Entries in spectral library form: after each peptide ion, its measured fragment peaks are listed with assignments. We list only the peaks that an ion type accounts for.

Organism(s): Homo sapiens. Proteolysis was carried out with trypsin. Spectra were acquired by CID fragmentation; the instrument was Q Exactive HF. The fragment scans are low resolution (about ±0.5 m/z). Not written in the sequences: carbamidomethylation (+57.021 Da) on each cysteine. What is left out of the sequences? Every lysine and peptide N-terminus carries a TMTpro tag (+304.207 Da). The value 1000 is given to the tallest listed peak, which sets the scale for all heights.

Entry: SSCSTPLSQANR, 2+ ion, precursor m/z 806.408
    392.3	207 (b1)
    479.3	84 (b2)
    488.3	100 (y4)
    575.3	244 (y5)
    611.1	852 (y11 2+ or a3)
    639.3	159 (b3)
    708.3	95 (b4-H2O)
    726.3	246 (b4)
    768.5	158 (y7-NH3)
    785.4	1000 (y7)
    786.3	198 (y7 isotope)
    797.5	790 (p-H2O 2+)
    809.4	153 (b5-H2O)
    827.4	591 (b5)
    886.5	226 (y8)
    973.5	229 (y9)
    1037.5	380 (b7)
    1124.5	120 (b8)
    1133.6	176 (y10)
    1220.5	457 (y11)
    1252.6	164 (b9)
    1323.7	67 (b10)
    1437.6	192 (b11)
    1438.7	129 (b11 isotope)
Est. probability: 99%